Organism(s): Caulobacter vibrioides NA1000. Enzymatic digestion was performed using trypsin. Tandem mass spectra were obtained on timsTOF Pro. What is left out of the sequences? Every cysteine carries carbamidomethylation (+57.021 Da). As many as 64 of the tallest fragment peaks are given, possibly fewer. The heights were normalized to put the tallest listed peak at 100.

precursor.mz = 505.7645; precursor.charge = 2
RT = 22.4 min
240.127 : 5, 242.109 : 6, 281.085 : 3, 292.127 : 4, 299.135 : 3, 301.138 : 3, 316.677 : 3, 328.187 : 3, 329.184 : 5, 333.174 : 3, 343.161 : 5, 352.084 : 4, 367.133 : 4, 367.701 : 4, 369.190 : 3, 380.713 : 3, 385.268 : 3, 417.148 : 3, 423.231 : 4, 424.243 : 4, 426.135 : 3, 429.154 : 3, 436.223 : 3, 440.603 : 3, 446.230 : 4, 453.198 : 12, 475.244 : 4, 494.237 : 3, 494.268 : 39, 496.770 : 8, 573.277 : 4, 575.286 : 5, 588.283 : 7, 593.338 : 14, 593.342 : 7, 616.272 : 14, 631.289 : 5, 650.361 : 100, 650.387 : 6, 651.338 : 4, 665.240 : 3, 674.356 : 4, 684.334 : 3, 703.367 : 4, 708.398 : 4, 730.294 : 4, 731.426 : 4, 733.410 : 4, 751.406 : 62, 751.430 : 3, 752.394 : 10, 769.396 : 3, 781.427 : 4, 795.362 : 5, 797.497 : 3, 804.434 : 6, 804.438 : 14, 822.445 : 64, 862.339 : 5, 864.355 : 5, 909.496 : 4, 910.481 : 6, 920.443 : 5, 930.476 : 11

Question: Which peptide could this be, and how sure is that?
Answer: TSATGVAFTR
Probability: 99%

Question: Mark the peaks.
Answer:
423.231	y3+
494.268	y4+
593.342	y5+
650.361	y6+
751.406	y7+
822.445	y8+
909.496	y9+
316.677	y6-H2O++
733.410	y7-H2O+
367.701	y7-NH3++
804.438	y8-H2O+
446.230	y9-H2O++
242.109	b3-H2O+
343.161	b4-H2O+
496.770	precursor-H2O++
329.184	ATGV internal

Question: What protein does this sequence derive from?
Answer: Pyruvate, phosphate dikinase (CCNA_01538, A0A0H3C7L8), residues 260 to 269.

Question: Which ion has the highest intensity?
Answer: The peak at m/z 650.361 is the ion y6+, which here means the last 6 residues (GVAFTR), charge 1+.

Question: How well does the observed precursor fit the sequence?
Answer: Against the calculated m/z of 505.7669, the error is -4.8 ppm.